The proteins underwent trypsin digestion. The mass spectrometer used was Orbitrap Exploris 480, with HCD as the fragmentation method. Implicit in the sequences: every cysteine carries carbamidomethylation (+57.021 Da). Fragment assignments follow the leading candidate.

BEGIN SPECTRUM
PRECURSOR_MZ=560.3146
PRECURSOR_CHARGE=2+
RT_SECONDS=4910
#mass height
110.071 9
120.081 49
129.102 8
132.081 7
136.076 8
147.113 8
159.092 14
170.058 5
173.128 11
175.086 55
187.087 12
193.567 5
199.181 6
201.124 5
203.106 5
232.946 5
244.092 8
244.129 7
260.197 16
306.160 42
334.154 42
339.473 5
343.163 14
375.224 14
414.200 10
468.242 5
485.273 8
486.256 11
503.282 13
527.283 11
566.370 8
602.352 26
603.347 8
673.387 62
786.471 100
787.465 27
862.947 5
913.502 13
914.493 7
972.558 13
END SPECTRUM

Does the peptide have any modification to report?
The answer is no.

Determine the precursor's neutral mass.
M = (m/z − 1.00728) × 2 = 1118.615 Da.

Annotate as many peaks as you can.
* 147.113 = y1 +K
* 260.197 = y2 +L
* 375.224 = y3 +D
* 503.282 = y4 +Q
* 602.352 = y5 +V
* 673.387 = y6 +A
* 786.471 = y7 +L
* 972.558 = y8 +W
* 334.154 = b2 +FW
* 129.102 = y1-H2O
* 485.273 = y4-H2O
* 486.256 = y4-NH3
* 306.160 = a2
* 244.092 = internal QD
* 343.163 = internal VQD
* 414.200 = internal AVQD
* 120.081 = immonium F
* 159.092 = immonium W

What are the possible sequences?
FWLAVQDLK 99%

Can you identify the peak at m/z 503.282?
What appears at m/z 503.282 is y4, namely the last 4 residues (QDLK), charge 1+.

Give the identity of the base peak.
mz=786.471; ion=y7; description=the last 7 residues (LAVQDLK), charge 1+